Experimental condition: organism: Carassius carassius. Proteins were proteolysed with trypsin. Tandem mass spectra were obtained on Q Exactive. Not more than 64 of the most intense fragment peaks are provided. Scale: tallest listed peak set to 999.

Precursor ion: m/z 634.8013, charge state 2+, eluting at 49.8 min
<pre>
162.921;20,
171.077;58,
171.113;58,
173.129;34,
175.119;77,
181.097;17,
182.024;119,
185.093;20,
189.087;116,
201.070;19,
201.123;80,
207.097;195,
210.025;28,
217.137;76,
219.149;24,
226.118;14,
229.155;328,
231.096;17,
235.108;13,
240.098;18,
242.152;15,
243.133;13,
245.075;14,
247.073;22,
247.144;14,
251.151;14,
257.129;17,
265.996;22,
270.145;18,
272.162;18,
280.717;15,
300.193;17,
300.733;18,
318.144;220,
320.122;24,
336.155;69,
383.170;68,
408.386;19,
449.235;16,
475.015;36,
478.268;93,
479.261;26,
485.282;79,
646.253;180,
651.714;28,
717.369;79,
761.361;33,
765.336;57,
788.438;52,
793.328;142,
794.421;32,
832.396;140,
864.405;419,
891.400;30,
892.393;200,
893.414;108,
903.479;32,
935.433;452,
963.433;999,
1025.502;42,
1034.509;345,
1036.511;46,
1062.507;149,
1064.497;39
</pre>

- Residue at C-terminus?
  It is serine (S).

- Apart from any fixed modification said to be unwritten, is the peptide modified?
  No.

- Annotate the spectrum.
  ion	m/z
y2 +TS	207.10
b2 +MD	247.07
b5 +ENR	646.25
b6 +F	793.33
b7 +V	892.39
b8 +A	963.43
b9 +V	1062.51
y2-H2O	189.09
a6	765.34
a7	864.41
a8	935.43
a9	1034.51
internal-AVT	272.16

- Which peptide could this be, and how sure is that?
  1. MDENRFVAVTS, 0.98

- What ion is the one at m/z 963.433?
  That peak, m/z 963.433, is b8: the first 8 residues (MDENRFVA), charge 1+.

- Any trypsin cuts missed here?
  1 in total, after R5.